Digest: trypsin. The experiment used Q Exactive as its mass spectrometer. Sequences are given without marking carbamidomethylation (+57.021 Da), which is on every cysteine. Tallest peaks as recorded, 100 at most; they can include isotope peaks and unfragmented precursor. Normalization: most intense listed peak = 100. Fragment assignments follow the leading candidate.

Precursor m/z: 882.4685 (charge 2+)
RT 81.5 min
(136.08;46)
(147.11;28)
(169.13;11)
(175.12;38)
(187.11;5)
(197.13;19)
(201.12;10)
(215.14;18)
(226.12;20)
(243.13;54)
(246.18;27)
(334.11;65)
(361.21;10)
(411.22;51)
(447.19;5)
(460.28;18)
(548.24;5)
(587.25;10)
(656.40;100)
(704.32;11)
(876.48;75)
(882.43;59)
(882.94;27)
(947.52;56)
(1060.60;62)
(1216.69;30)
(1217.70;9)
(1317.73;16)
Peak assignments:
147.11 → y1 +K
246.18 → y2 +V
361.21 → y3 +D
460.28 → y4 +V
656.40 → y6 +PV
876.48 → y8 +GY
947.52 → y9 +A
1060.60 → y10 +L
1216.69 → y12 +GV
1317.73 → y13 +T
334.11 → b3 +DAM(ox)
447.19 → b4 +L
548.24 → b5 +T
704.32 → b7 +GV
587.25 → b6-H2O
169.13 → int PV-CO
197.13 → int PV
215.14 → int LT
411.22 → int PVVD
136.08 → immonium Y
1217.70 → y12 isotope
Proposed peptide: DAM(ox)LTGVLAGYPVVDVK (near certain, 99%)
Modifications: oxidation on M3 | Molecular formula: C79H130N18O25S | Matched intensity: 76% | Backbone bonds with an ion: 11 of 16 | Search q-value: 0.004 | Peptide ends: one end was not made by the enzyme